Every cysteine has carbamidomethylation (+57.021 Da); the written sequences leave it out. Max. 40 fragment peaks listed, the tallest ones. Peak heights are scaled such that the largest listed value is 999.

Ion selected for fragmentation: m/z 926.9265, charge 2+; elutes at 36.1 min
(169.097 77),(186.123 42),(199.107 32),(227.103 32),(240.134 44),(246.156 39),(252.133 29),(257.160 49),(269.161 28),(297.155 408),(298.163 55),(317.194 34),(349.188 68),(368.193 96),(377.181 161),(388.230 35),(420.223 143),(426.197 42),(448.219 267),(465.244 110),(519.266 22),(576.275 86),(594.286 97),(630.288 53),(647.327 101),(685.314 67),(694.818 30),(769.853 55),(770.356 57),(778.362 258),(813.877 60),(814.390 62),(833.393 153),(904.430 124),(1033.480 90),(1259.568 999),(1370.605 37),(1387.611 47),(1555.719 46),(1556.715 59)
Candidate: EPAPAQPEEAGEGAMAAAR, 99%
Error: -2.0 ppm
Intensity explained: 87%
Cleavages seen: 11 of 18
Source protein: EP300-interacting inhibitor of differentiation 2 (EID2, Q8N6I1)
Protein's organism: Homo sapiens
Precursor neutral mass: 1851.838 Da
Fragment matches:
1259.568,y_13
297.155,internal-PAQ
448.219,b_5-H2O
778.362,y_16²⁺
377.181,b_4-H2O
833.393,y_9
904.430,y_10
465.244,internal-PAPAQ
647.327,y_7
594.286,b_6
368.193,internal-APAQ
1033.480,y_11
576.275,b_6-H2O
169.097,internal-PA
685.314,y_14-H2O²⁺
813.877,y_17²⁺
1556.715,y_16 13C
770.356,y_16-NH3²⁺ 13C
769.853,y_16-NH3²⁺
630.288,y_13²⁺
1555.719,y_16
240.134,internal-APA
426.197,internal-AQPE
246.156,y_2
1370.605,y_14-NH3
388.230,y_4
317.194,y_3
199.107,a_2
227.103,b_2
519.266,y_5

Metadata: Biological source: Homo sapiens. Digestion was done with trypsin. Fragmentation by HCD.